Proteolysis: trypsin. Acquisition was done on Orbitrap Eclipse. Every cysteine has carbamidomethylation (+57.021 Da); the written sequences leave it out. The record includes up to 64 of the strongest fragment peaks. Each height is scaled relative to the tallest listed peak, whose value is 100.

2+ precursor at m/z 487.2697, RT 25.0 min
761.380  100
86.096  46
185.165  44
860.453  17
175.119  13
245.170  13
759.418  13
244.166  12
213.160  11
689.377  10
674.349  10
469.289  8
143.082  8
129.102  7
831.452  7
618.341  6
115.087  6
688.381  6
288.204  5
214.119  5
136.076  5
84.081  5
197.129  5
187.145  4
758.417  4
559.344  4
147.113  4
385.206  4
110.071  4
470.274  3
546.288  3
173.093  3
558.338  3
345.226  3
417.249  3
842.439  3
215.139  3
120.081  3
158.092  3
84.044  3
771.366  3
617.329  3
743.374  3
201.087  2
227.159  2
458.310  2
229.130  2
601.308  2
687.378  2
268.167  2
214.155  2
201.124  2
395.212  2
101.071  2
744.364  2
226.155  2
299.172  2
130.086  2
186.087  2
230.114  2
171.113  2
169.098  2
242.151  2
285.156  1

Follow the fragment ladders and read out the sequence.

Precursor record: m/z 487.2697 | charge 2+ | neutral mass 972.525 Da.

Here is the y series, read from the C-terminus and starting from water plus a proton (19.018):
y1 175.119: +156.101 = R
y2 288.204: +113.085 = L/I
y3 417.249: +129.045 = E
y4 546.288: +129.039 = E
y5 617.329: +71.041 = A
y6 674.349: +57.020 = G
y7 761.380: +87.031 = S
y8 860.453: +99.073 = V
Last y -> MH+ (whole peptide): 113.08 = L/I

IVSGAEELR matches; calculated mass 972.524 Da. Caveat: nothing in these steps tells L from I.

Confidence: confident
Peaks accounted for: 84.044: imm. E-H2O; 86.096: imm. L/I; 158.092: y1-NH3; 173.093: AE-CO internal; 175.119: y1; 185.165: a2; 201.087: AE internal; 213.160: b2; 288.204: y2; 417.249: y3; 546.288: y4; 617.329: y5; 674.349: y6; 743.374: y7-H2O; 744.364: y7-NH3; 761.380: y7; 842.439: y8-H2O; 860.453: y8
Looks chimeric with: LTAEAAAAVR (2+), giving 215.139: b2; 345.226: y3; 558.338: y6; 687.378: y7; 758.417: y8